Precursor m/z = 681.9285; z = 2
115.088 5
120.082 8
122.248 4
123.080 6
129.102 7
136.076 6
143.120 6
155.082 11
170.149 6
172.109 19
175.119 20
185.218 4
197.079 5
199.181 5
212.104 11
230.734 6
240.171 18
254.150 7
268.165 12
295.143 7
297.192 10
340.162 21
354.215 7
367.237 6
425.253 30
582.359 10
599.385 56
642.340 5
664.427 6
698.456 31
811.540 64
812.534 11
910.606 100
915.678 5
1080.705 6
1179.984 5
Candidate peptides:
- AGGPGIVLVPTLIR, probability 99%
Mods: none
Precursor mass error: +2.2 ppm
Matched intensity: 64%
Cleavages seen: 7 of 13
From protein: Radical SAM core domain-containing protein (PF1454, Q8U0X7)
Protein positions: 278-291
Measured neutral mass: 1361.842 Da
What each peak is:
175.119  y(1) +R
599.385  y(5)
698.456  y(6) +V
811.540  y(7) +L
910.606  y(8) +V
1080.705  y(10) +GI
340.162  b(5)
582.359  y(5)-NH3
155.082  int(GP)
212.104  int(GGP)
268.165  int(PGI)
367.237  int(PGIV)

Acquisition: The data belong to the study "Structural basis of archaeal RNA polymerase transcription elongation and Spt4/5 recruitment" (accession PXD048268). Sample source (organism): Pyrococcus furiosus. The sample: material: His-tag affinity eluate from cell lysate; genotype: His-tagged rpoD (RNA polymerase subunit D); treatment: pulldown bait: His-tagged RNA polymerase; time: 12 hours growth; medium: half-strength SME with yeast extract, peptone, pyruvate; setting: 95 °C, anaerobic. The sample was digested using trypsin. The experiment used Q Exactive HF as its mass spectrometer.